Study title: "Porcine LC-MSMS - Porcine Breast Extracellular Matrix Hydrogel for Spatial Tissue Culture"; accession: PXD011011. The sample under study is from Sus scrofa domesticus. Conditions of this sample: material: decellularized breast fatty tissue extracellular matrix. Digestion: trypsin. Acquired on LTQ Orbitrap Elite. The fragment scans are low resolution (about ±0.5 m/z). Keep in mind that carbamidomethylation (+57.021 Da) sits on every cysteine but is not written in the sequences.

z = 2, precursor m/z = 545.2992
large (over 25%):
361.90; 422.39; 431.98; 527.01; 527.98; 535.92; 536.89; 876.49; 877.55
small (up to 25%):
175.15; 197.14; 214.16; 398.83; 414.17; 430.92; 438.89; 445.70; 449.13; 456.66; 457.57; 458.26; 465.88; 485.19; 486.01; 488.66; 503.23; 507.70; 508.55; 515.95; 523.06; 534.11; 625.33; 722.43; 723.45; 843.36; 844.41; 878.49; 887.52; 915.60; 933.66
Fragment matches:
y1+: 175.15
b2-NH3+: 197.14
b2+: 214.16
y8++: 361.90
y10++: 438.89
b11++: 458.26
p-H2O++: 535.92
y7+: 625.33
y8+: 722.43
b10+: 844.41
y10+: 876.49
y10+ isotope: 877.55
a11+: 887.52
b11+: 915.60
Rank 1: GRPGPPGPAGAR 0.98
Formula: C46H76N18O13 | Calculated monoisotopic mass: 1088.5839 Da | Matched intensity: 46% | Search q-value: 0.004 | Order not shown by the fragments: G1-R2, P3-G4, P6-G10